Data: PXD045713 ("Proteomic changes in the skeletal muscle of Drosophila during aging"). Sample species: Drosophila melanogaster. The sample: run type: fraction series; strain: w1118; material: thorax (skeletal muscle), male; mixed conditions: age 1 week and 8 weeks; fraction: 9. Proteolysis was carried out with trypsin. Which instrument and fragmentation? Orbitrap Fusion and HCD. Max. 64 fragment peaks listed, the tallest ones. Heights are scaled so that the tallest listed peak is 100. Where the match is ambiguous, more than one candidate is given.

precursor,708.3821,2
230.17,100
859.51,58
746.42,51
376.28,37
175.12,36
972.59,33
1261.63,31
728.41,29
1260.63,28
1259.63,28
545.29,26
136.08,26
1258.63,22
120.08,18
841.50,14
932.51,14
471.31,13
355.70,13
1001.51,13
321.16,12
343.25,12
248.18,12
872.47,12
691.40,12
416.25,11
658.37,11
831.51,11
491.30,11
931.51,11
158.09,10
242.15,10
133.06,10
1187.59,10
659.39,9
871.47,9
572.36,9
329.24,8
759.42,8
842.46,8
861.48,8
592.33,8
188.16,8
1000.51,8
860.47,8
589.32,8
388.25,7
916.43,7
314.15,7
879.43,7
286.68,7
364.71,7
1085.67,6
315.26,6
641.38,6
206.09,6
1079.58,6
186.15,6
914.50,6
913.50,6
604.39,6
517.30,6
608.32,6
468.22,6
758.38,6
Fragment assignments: 175.12 y1 +R, 758.38 y6, 871.47 y7 +I, 1000.51 y8 +E, 416.25 b1 +[TMT6plex]-W, 545.29 b2 +E, 658.37 b3 +I, 759.42 b4 +T, 860.47 b5 +T, 931.51 b6 +A, 158.09 y1-NH3, 321.16 y2-NH3, 468.22 y3-NH3, 842.46 b5-H2O, 913.50 b6-H2O, 388.25 a1, 517.30 a2, 120.08 F immonium, 136.08 Y immonium, 230.17 cleaved tag, 861.48 b5+i, 914.50 b6-H2O+i
Possible identities: {"[TMT6plex]-WEITTAFYR": "99%"}
Formula: C65[13C]4H99N14[15N]O17
Precursor mass error: +3.4 ppm
Share of listed intensity explained: 36%
Cleavages seen: 7 of 8
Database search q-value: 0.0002